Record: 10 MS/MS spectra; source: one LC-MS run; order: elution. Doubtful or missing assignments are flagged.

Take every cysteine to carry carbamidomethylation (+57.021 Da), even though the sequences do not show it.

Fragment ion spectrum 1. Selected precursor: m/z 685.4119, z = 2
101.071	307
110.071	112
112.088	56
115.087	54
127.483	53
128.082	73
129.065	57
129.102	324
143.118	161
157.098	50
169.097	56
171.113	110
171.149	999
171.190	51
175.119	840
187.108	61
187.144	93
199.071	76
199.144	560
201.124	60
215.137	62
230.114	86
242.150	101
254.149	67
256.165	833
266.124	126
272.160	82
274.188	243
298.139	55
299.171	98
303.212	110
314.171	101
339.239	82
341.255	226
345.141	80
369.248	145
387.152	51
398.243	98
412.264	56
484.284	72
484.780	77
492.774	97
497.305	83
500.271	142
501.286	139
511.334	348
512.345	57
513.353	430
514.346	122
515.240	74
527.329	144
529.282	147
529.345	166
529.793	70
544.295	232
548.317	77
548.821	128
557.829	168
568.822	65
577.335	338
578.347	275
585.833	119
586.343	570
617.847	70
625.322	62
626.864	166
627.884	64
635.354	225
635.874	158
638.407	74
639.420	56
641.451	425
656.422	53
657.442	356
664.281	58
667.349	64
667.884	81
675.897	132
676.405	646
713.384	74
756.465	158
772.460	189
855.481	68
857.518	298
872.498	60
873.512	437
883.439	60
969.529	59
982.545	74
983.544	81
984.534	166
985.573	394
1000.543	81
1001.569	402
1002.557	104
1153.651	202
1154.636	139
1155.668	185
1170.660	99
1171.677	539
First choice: VVGLQTDKP[Oxidation]LKR
Confidence in the match: 70%
Marked peaks: 171.149 a2; 175.119 y1; 256.165 b3; 676.405 precursor-18(2+); 586.343 y10(2+); 199.144 b2; 1171.677 y10; 873.512 y7; 1001.569 y8; 657.442 y5; 511.334 y4-18; 577.335 y10-18(2+); 129.102 VG-28 internal; 101.071 imm. Q; 341.255 a4; 1153.651 y10-18; 772.460 y6; 557.829 y9(2+); 529.345 y4; 984.534 y8-17; 626.864 y11-18(2+); 143.118 GL-28 internal; 635.874 y11(2+); 369.248 b4; 501.286 y8(2+); 1154.636 y10-17; 548.821 y9-18(2+); 171.113 GL internal; 303.212 y2; 242.150 LQ internal; 299.171 GLQ internal; 492.774 y8-17(2+); 230.114 QT internal; 497.305 b5; 983.544 y8-18; 345.141 QTD internal; 713.384 b7; 112.088 imm. R-17; 157.098 VG internal

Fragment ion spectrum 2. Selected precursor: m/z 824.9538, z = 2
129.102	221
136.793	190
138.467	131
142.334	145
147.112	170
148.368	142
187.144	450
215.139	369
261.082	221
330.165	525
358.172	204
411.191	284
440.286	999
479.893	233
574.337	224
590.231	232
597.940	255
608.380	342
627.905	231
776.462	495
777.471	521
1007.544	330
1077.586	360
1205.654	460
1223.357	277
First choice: TIDLGAAETPAPAPPVK as its M+1 isotope
Confidence in the match: 99%
Marked peaks: 440.286 y4; 330.165 b3; 777.471 y8 M+1; 776.462 y8; 1205.654 y13; 187.144 a2; 215.139 b2; 1077.586 y11; 608.380 y6; 129.102 y1-18; 147.112 y1

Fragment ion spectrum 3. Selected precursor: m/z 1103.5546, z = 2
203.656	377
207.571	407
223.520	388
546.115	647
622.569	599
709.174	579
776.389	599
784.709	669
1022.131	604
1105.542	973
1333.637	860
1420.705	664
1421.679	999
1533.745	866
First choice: VNSGAAATLSDITLDGNSQAATK as its M+1 isotope
Confidence in the match: 60%
Marked peaks: 1105.542 y11; 1533.745 y15; 1333.637 y13; 1420.705 y14; 776.389 y8

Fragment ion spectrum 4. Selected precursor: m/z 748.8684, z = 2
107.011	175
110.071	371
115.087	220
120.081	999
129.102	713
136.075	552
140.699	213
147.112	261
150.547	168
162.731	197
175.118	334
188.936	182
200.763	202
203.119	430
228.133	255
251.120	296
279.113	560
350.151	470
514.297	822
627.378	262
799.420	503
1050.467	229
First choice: FMAAFEGDIPGAAAK as its M+1 isotope
Confidence in the match: 90%
Marked peaks: 120.081 imm. F; 514.297 y6; 129.102 y1-18; 279.113 b2; 799.420 y9; 350.151 b3; 251.120 a2; 627.378 y7; 147.112 y1

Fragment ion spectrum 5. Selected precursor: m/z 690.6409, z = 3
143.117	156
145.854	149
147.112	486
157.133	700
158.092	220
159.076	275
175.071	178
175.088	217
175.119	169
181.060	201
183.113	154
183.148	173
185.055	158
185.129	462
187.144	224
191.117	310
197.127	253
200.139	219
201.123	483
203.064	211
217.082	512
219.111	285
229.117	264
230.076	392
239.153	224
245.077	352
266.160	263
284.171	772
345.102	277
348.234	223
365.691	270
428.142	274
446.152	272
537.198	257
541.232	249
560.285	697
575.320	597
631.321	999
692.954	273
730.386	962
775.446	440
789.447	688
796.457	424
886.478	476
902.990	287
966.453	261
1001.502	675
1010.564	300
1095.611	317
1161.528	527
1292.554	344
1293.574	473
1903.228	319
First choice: GGDDTLFAMCDGVVAFEHK as its M+1 isotope
Confidence in the match: 99%
Marked peaks: 631.321 y5; 730.386 y6; 284.171 y2; 560.285 y4; 1001.502 y9; 1161.528 y10; 147.112 y1; 886.478 y8; 230.076 b3; 1292.554 y11; 345.102 b4; 428.142 b5-18; 446.152 b5; 365.691 y6(2+); 266.160 y2-18; 541.232 b6-18

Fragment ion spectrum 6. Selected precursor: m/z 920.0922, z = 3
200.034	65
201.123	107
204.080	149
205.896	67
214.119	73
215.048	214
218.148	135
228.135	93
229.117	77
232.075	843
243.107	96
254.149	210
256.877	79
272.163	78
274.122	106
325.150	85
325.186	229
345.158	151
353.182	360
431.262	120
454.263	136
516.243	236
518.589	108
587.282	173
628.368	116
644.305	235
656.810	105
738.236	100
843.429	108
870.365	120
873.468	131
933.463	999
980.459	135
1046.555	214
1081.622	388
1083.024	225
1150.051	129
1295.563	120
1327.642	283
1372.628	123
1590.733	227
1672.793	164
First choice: ACINAGFSSIM[Oxidation]FDGSHLPFEENVAK as its M+1 isotope
Confidence in the match: 75%
Next best: ACIN[Deamidated]AGFSSIM[Oxidation]FDGSHLPFEENVAK (15%)
A deamidated peptide is hard to tell from a heavier isotope of the unmodified one.
Marked peaks (best match): 933.463 y8; 232.075 b2; 1327.642 y12; 1046.555 y9; 1672.793 y15-64; 345.158 b3; 204.080 a2; 218.148 y2; 1150.051 y21(2+); 431.262 y4; 201.123 y2-17; 243.107 NAG internal

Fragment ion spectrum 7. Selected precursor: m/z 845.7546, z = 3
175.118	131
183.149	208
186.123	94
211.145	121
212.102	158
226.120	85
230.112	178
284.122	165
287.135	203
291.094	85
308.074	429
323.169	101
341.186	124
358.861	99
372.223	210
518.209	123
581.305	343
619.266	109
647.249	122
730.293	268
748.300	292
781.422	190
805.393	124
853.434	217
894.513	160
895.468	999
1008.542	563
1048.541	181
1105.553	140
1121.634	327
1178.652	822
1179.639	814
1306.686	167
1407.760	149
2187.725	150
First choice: M[Oxidation]CPIETPEGPNIGLINSLATYAR as its M+2 isotope
Confidence in the match: 98%
Marked peaks: 895.468 y8; 1178.652 y11; 1008.542 y9; 308.074 b2; 581.305 y5; 1121.634 y10; 748.300 b6; 730.293 b6-18; 183.149 PI-28 internal; 781.422 y7; 284.122 PEG internal; 212.102 PN internal; 175.118 y1; 518.209 b4; 647.249 b5; 211.145 PI internal

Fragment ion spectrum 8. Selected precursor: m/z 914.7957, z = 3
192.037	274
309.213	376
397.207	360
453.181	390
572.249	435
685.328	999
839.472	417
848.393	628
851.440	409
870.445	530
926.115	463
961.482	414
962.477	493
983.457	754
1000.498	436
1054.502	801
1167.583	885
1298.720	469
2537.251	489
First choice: EHYAAIYITEQAALLAQETIDSYK as its M+1 isotope
Confidence in the match: 90%
Marked peaks: 685.328 b6; 1167.583 y10; 1054.502 y9; 983.457 y8; 848.393 b7; 962.477 b8 M+1; 572.249 b5; 961.482 b8; 397.207 y3

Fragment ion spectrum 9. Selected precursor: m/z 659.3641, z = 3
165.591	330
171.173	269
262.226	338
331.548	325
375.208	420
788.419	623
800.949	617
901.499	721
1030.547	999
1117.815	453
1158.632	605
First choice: M[Oxidation]KVTDLLKELEELIER as its M+1 isotope
Confidence in the match: 90%
Marked peaks: 1030.547 y8; 901.499 y7; 788.419 y6; 800.949 y13(2+); 1158.632 y9; 375.208 b3

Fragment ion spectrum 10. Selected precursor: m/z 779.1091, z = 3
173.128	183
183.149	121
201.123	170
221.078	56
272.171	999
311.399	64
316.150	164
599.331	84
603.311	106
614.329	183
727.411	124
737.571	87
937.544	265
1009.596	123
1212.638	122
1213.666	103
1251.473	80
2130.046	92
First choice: SLDVSILQENLLAPILGIGDPR as its M+2 isotope
Confidence in the match: 90%
Marked peaks: 272.171 y2; 937.544 y9; 614.329 y6; 173.128 a2; 201.123 b2; 316.150 b3; 727.411 y7; 1009.596 y19(2+); 1212.638 b11

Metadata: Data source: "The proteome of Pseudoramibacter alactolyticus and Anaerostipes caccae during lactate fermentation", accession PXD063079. Organisms in this study: Anaerostipes caccae and Pseudoramibacter alactolyticus. Sample details: material: cells; time: mid-exponential phase. The peptides come from proteins digested with trypsin. Instrument = Q Exactive; fragmentation = HCD.